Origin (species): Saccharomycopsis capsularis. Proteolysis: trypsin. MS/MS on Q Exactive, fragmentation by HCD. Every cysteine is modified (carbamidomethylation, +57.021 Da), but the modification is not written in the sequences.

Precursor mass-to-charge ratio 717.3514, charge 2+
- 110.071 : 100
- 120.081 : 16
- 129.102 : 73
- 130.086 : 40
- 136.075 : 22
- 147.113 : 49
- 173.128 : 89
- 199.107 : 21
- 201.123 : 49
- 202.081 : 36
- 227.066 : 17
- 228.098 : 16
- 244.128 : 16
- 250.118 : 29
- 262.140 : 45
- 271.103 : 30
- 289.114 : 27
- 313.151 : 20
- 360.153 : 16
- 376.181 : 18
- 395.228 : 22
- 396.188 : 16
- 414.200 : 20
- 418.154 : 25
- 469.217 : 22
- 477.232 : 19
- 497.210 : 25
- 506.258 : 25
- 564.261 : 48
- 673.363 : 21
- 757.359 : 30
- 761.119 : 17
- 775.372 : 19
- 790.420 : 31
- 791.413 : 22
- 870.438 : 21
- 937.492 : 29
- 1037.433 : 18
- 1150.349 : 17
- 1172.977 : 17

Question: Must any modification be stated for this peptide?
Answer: No reportable modification.

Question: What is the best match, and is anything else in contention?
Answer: SNSAHFLLSTNDK, 0.99

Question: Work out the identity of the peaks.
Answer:
mz,ion
110.07,immonium H
173.13,internal LS-CO
129.10,y1-H2O
201.12,internal LS
147.11,y1
564.26,y5
262.14,y2
130.09,y1-NH3
202.08,b2
790.42,y7
757.36,b7
271.10,b3-H2O
937.49,y8
289.11,b3
418.15,internal STND
497.21,b5
469.22,a5
870.44,b8
477.23,y4
376.18,y3
360.15,b4
244.13,y2-H2O
120.08,immonium F

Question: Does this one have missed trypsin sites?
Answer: None were missed.

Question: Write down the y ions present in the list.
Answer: y1, y2, y3, y4, y5, y7 and y8.

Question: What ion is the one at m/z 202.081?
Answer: Peak at m/z 202.081, assigned b2: the first 2 residues (SN), charge 1+.

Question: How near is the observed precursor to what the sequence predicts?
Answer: Expected m/z 717.3546; deviation -4.5 ppm.